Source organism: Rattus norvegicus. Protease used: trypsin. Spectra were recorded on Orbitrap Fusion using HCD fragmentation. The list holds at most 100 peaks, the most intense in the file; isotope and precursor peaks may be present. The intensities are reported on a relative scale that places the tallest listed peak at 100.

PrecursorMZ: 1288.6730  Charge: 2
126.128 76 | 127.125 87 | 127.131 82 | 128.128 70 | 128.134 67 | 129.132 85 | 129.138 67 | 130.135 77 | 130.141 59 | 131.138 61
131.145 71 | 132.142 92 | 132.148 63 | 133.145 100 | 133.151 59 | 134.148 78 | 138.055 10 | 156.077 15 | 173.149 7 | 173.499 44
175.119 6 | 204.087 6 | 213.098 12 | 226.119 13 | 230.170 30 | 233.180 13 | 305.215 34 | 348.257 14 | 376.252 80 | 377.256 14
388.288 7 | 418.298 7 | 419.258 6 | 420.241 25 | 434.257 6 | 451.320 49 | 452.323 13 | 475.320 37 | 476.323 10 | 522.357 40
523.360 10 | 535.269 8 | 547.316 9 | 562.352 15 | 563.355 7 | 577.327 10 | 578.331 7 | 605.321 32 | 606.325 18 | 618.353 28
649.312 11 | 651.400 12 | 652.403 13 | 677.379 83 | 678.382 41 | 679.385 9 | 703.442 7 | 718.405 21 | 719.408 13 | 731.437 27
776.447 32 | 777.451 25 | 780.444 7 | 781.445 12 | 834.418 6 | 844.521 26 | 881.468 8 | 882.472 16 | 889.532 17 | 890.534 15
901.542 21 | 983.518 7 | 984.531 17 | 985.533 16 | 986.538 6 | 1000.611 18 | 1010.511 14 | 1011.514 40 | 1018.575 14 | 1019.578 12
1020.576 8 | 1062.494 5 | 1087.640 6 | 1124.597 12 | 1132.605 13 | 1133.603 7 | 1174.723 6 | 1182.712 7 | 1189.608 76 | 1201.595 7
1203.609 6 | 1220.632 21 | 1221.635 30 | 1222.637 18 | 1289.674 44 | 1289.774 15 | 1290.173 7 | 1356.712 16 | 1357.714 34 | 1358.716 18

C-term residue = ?
The residue is lysine (K).

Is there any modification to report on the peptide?
Yes (a TMTpro tag on the N-terminus and a TMTpro tag on K18).

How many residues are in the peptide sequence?
Residues: 18.

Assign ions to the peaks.
y1 at 451.320 | y2 at 522.357 | y3 at 651.400 | y4 at 780.444 | y6 at 984.531 | y9 at 1356.712 | b1 at 376.252 | b2 at 475.320 | b3 at 562.352 | b4 at 677.379 | b5 at 776.447 | b6 at 889.532 | b7 at 1018.575 | b9 at 1220.632 | a1 at 348.257 | whole tag at 305.215 | reporter at 126.128 | reporter at 127.125 | reporter at 127.131 | reporter at 128.128 | reporter at 128.134 | reporter at 129.132 | reporter at 129.138 | reporter at 130.135 | reporter at 130.141 | reporter at 131.138 | reporter at 131.145 | reporter at 132.142 | reporter at 132.148 | reporter at 133.145 | reporter at 133.151 | reporter at 134.148 | b1 isotope at 377.256 | y1 isotope at 452.323 | b2 isotope at 476.323 | y2 isotope at 523.360 | b3 isotope at 563.355 | b4 isotope at 678.382 | b4 2nd isotope at 679.385 | b5 isotope at 777.451 | b6 isotope at 890.534 | y6 isotope at 985.533 | y6 2nd isotope at 986.538 | b7 isotope at 1019.578 | b7 2nd isotope at 1020.576 | b9 isotope at 1221.635 | b9 2nd isotope at 1222.637

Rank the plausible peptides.
(tmtpro)-AVSDVLESDPQFGFEEAK(tmtpro)
Certainty: 99%

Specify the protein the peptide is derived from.
4'-phosphopantetheine phosphatase (Pank4, Q923S8), residues 573 to 590.

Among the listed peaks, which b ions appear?
b1, b2, b3, b4, b5, b6, b7 and b9.

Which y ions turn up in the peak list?
y1, y2, y3, y4, y6 and y9.